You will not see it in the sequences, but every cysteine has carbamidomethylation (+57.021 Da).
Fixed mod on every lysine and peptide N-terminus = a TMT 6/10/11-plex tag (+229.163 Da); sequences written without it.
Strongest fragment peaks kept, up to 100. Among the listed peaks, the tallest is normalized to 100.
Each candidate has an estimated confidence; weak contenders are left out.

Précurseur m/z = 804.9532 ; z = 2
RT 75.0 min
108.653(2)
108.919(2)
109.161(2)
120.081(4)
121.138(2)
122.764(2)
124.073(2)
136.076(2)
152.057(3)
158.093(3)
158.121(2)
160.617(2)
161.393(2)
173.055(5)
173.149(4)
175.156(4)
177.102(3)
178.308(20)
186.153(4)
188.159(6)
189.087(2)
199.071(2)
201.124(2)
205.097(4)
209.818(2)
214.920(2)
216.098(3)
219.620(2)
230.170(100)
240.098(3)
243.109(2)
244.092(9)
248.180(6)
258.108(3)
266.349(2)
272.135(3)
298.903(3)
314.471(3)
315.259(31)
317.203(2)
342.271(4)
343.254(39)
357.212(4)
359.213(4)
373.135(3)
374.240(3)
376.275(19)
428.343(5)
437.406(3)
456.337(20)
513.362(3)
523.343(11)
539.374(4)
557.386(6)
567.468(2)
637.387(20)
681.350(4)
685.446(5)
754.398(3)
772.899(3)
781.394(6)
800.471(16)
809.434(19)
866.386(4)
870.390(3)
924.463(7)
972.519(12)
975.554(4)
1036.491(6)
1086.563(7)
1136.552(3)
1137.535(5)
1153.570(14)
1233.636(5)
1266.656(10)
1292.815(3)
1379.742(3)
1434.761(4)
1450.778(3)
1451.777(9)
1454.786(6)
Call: IITQDGDNFK, 0.99
Share of listed intensity explained: 65%
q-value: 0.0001
Protein match: Retinol-binding protein 2 (Rbp2, Q08652)
Position in protein: 42-51
Species: Mus musculus
Precursor neutral mass: 1607.892 Da
Ions assigned:
120.081: immonium F
173.055: int. DG
216.098: int. QD-CO
230.170: tag ion
244.092: int. QD
315.259: a1
343.254: b1
376.275: y1
428.343: a2
456.337: b2
523.343: y2
539.374: b3-H2O
557.386: b3
637.387: y3
685.446: b4
800.471: b5
809.434: y5
924.463: y6
972.519: b7
1086.563: b8
1136.552: y8-NH3
1153.570: y8
1233.636: b9
1266.656: y9

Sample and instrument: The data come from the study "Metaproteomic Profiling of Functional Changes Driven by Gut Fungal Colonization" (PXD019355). Biological source: Mus musculus. Conditions of this sample: material: jejunal tissue. For digestion, trypsin was used. Mass spectrometer Orbitrap Fusion Lumos, fragmentation HCD.